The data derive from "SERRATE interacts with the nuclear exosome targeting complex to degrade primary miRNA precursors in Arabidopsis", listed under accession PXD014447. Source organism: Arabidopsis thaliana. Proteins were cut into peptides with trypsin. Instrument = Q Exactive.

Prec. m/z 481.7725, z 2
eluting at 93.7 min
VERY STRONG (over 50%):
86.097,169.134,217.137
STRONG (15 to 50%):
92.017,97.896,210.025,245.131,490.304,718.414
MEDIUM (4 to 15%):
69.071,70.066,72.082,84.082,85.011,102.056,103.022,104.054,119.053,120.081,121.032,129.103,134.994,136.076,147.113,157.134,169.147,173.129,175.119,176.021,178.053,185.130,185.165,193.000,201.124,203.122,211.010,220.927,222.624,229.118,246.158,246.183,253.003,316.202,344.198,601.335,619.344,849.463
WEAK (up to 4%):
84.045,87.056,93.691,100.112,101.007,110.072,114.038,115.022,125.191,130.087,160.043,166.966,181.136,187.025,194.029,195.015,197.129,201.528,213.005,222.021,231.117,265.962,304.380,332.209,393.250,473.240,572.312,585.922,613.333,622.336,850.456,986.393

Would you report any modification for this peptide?
No, none to report.

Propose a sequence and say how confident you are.
IMVEPFVK, 99%

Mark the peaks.
86.10 Imm-L/I
217.14 a2
490.30 y4
245.13 b2
718.41 y6
120.08 Imm-F
849.46 y7
72.08 Imm-V
129.10 y1-H2O
344.20 b3
70.07 Imm-P
246.18 y2
84.08 Imm-K-NH3
104.05 Imm-M
619.34 y5
601.34 y5-H2O
203.12 MV-CO internal
147.11 y1
201.12 VE-CO internal
229.12 VE internal
316.20 a3
102.06 Imm-E
473.24 b4
231.12 MV internal
393.25 y3
130.09 y1-NH3
84.05 Imm-E-H2O

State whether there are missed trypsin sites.
None present.

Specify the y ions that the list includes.
y1, y2, y3, y4, y5, y6 and y7.